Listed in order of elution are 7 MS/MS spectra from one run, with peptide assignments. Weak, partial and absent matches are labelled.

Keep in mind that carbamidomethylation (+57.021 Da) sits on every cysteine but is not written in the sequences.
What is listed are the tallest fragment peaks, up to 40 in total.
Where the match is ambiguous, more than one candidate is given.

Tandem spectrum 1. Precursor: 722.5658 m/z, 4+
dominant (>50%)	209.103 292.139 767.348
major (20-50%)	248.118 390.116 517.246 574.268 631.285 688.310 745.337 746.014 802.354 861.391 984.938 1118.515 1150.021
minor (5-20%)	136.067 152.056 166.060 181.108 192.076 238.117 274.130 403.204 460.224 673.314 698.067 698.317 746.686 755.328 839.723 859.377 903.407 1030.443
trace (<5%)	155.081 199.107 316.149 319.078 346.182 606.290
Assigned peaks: 346.182 -> y4, 403.204 -> y5 +G, 460.224 -> y6 +G, 517.246 -> y7 +G, 574.268 -> y8 +G, 631.285 -> y9 +G, 316.149 -> y9^2, 688.310 -> y10 +G, 745.337 -> y11 +G, 802.354 -> y12 +G, 859.377 -> y13 +G, 1030.443 -> y16 +GGG, 755.328 -> y21^2, 767.348 -> y28^3, 209.103 -> b2 +AH, 390.116 -> b3 +T(+79.97), 292.139 -> b3-H3PO4, 181.108 -> a2, 698.067 -> precursor-H3PO4^4, 155.081 -> internal-PG, 199.107 -> internal-PT, 319.078 -> internal-HT(+79.97), 698.317 -> precursor-H3PO4^4+i
Call: AHT(+79.97)PTPGIYM(+15.99)GRPTHSGGGGGGGGGGGGGGGGR
P(correct): 0.85

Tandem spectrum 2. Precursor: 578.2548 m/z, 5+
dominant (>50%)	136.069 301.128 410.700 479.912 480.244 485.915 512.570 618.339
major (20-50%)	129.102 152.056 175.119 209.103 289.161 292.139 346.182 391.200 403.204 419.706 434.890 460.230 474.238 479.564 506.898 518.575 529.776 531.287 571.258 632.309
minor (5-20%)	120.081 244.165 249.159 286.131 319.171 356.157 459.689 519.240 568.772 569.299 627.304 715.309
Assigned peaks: 175.119 -> y1 +R, 289.161 -> y3 +GG, 346.182 -> y4 +G, 403.204 -> y5 +G, 460.230 -> y6 +G, 209.103 -> b2 +AH, 292.139 -> b3-H3PO4
Call: AHT(+79.97)PTPGIYM(+15.99)GRPTHSGGGGGGGGGGGGGGGGR
P(correct): 0.45
Also possible: AHTPT(+79.97)PGIYM(+15.99)GRPTHSGGGGGGGGGGGGGGGGR [0.10]

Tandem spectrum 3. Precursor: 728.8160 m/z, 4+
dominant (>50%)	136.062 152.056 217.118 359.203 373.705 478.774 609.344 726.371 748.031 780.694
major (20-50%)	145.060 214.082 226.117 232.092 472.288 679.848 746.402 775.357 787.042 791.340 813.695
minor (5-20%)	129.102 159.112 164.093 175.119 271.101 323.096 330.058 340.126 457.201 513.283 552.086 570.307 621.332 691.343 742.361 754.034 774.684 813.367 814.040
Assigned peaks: 175.119 -> y1 +R, 359.203 -> y3 +PS, 472.288 -> y4 +I, 609.344 -> y5 +H, 746.402 -> y6 +H, 373.705 -> y6^2, 478.774 -> y8^2 +PI, 775.357 -> y13^2, 145.060 -> b2 +SG, 232.092 -> b3 +S, 513.283 -> y9-H3PO4^2, 570.307 -> y10-H3PO4^2, 726.371 -> y13-H3PO4^2, 214.082 -> b3-H2O, 271.101 -> b4-H2O, 457.201 -> b6-H2O
Call: SGSGSVGNGSSRYS(+79.97)PSQNS(+79.97)PIHHIPSR
P(correct): 0.50
Also possible: SGSGSVGNGSS(+79.97)RYSPSQNS(+79.97)PIHHIPSR [0.10]; SGSGSVGNGS(+79.97)SRYSPSQNS(+79.97)PIHHIPSR [0.10]; SGSGS(+79.97)VGNGSSRYSPSQNS(+79.97)PIHHIPSR [0.05]

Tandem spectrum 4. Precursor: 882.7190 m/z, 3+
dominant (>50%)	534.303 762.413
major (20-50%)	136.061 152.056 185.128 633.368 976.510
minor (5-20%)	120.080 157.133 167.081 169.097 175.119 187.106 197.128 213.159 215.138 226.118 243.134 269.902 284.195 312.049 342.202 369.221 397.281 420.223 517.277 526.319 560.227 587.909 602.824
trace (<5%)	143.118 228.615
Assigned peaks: 175.119 -> y1 +R, 534.303 -> y4 +PYV, 633.368 -> y5 +V, 762.413 -> y6 +E, 976.510 -> y8 +DV, 185.128 -> b2 +AL, 284.195 -> b3 +V, 397.281 -> b4 +L, 526.319 -> b5 +E, 420.223 -> y3-NH3, 517.277 -> y4-NH3, 157.133 -> a2, 197.128 -> internal-VP, 213.159 -> internal-LV, 215.138 -> internal-LE-CO, 243.134 -> internal-LE, 342.202 -> internal-VLE
Call: ALVLELCCNDES(+79.97)GEDVEVPYVR
P(correct): 0.90

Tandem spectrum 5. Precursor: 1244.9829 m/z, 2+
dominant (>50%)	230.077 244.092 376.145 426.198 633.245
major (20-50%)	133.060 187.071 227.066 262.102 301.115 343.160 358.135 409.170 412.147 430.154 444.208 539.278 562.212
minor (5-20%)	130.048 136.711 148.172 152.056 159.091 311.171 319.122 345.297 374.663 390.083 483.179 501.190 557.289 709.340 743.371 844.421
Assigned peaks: 133.060 -> y1 +N, 262.102 -> y2 +E, 319.122 -> y3 +G, 376.145 -> y4 +G, 562.212 -> y6 +GE, 633.245 -> y7 +A, 230.077 -> b2 +DN, 343.160 -> b3 +L, 444.208 -> b4 +T, 557.289 -> b5 +L, 743.371 -> b6 +W, 844.421 -> b7 +T, 244.092 -> y2-H2O, 301.115 -> y3-H2O, 358.135 -> y4-H2O, 426.198 -> b4-H2O, 539.278 -> b5-H2O, 187.071 -> internal-GE, 430.154 -> internal-QGDE, 159.091 -> imm. W
Call: DNLTLWTSDT(+79.97)QGDEAEAGEGGEN
P(correct): 0.60
Also possible: DNLTLWTS(+79.97)DTQGDEAEAGEGGEN [0.35]

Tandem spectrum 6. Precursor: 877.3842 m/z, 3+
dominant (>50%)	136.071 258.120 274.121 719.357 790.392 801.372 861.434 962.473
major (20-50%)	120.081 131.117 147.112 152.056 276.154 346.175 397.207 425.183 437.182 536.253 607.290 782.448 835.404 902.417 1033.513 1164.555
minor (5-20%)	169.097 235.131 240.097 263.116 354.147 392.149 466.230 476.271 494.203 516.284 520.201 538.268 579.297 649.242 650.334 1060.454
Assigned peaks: 147.112 -> y1 +K, 276.154 -> y2 +E, 476.271 -> y4 +SL, 650.334 -> y6 +SS, 1060.454 -> y10, 274.121 -> b2 +LC, 437.182 -> b3 +Y, 536.253 -> b4 +V, 607.290 -> b5 +A, 835.404 -> b7 +LD, 719.357 -> y7-H3PO4, 790.392 -> y8-H3PO4, 861.434 -> y9-H3PO4, 962.473 -> y10-H3PO4, 1033.513 -> y11-H3PO4, 1164.555 -> y12-H3PO4, 579.297 -> a5, 494.203 -> internal-CYVA, 520.201 -> internal-DFEQ, 120.081 -> imm. F
Call: LCYVALDFEQEMATAAS(+79.97)SSSLEK
P(correct): 0.85
Also possible: LCYVALDFEQEMATAASS(+79.97)SSLEK [0.10]

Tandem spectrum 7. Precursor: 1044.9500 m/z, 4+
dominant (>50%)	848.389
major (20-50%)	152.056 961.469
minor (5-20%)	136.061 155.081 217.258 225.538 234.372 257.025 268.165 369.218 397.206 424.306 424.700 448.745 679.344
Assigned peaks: 848.389 -> y7, 424.700 -> y7^2, 961.469 -> y8 +L, 679.344 -> y12^2, 155.081 -> internal-PG, 268.165 -> internal-PGL, 397.206 -> internal-PGLE
Call: DPSVDITQDLVDESEEERFDDMSS(+79.97)PGLELPSCELSR
P(correct): 0.30
Also possible: DPS(+79.97)VDITQDLVDESEEERFDDMSSPGLELPSCELSR [0.10]; DPSVDITQDLVDES(+79.97)EEERFDDMSSPGLELPSCELSR [0.10]; DPSVDITQDLVDESEEERFDDMS(+79.97)SPGLELPSCELSR [0.05]

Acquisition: Source organism: Homo sapiens. Proteomic and phosphoproteomic profiling of a panel of AML, esophageal and hepatocellular carcinoma cell lines, each grown in three independent cultures, to train a machine learning model that ranks anti-cancer drugs by efficacy. Runs are basal profiles without drug treatment. Urea lysis, trypsin digestion, Oasis HLB desalting, TiO2 phosphopeptide enrichment; LC-MS/MS on Dionex UltiMate 3000 with Q Exactive Plus, 60 min gradient, data-dependent HCD acquisition. The sample: material: cancer cell line. The protein sample was treated with trypsin for digestion. The instrument was Q Exactive Plus.